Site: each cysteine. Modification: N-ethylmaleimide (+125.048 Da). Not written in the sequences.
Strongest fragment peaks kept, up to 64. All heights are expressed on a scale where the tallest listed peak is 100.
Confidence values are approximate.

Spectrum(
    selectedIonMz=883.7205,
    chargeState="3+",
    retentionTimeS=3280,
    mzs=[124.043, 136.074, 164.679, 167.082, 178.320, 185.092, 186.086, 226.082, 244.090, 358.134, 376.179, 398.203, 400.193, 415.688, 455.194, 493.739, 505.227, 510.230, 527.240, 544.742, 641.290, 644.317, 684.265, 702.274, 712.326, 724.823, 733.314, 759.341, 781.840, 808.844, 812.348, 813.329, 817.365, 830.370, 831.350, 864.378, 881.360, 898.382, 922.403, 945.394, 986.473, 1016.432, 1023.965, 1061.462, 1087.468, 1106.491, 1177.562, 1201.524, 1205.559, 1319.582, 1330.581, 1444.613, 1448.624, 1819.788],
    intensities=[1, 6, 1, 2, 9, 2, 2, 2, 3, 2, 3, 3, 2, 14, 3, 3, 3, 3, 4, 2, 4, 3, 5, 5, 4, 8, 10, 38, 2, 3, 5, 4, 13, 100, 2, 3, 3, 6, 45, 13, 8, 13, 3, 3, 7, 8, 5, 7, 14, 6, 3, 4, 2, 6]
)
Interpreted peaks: y3+ +NDK (376.18); y4+ +E (505.23); y6+ +PM (733.31); y7+ +P (830.37); y7++ (415.69); y8+ +D (945.39); y9+ +A (1016.43); y10+ +A (1087.47); y11+ +N (1201.52); y13+ +NE (1444.61); y16++ +PSV (864.38); b4+ (400.19); b6+ +PF (644.32); b7+ +D (759.34); b8+ +Y (922.40); b9++ +P (510.23); b10+ +S (1106.49); b11+ +V (1205.56); b12+ +N (1319.58); b13+ +E (1448.62); b13++ (724.82); b14++ +N (781.84); b15++ +A (817.37); b17+ +AD (1819.79); y7-H2O+ (812.35); y7-NH3+ (813.33); b10-H2O++ (544.74); b15-NH3++ (808.84); a11+ (1177.56); internal-PS-H2O (167.08); internal-PS (185.09); internal-NA (186.09); internal-NE-H2O (226.08); internal-NE (244.09); internal-NEN (358.13); internal-PSVN (398.20); internal-PPME (455.19); internal-PSVNEN (641.29); internal-PPMEND (684.27); Imm-Y (136.07)
Best candidate: REGGPFDYPSVNENAADPPMENDK [0.99]
Mods: none; Backbone bonds with an ion: 16 of 23; Precursor neutral mass: 2648.140 Da; Residues whose order the peaks leave open: R1-G4, P5-F6, P19-M20, N22-K24

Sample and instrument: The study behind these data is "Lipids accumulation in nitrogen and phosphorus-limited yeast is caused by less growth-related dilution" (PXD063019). The study covers Yarrowia lipolytica and Rhodotorula toruloides. The digestion used trypsin. Fragmentation mode: HCD.